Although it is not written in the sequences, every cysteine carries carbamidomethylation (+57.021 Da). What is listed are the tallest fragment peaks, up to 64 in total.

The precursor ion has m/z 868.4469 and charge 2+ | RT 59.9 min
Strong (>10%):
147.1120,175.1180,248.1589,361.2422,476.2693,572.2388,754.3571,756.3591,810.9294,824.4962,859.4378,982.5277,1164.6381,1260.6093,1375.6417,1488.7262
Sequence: DRGQDALIIYDDLTK, confident, 99%
Modifications: none | Monoisotopic mass: 1734.8788 Da | Mass error: +0.2 ppm | Matched intensity: 91% | Cleavages seen: 8 of 14 | Neutral mass: 1734.879 Da | Order taken from the database: R2-D5, A6-L7, Y10-D11
Ion assignments:
y1	147.1120
y2	248.1589
y3	361.2422
y4	476.2693
b5	572.2388
y6	754.3571
b7	756.3591
y14++	810.9294
prec-H2O++	859.4378
b9	982.5277
y10	1164.6381
b11	1260.6093
b12	1375.6417
b13	1488.7262

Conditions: The proteins had been digested by trypsin. The peptides were measured on Q Exactive.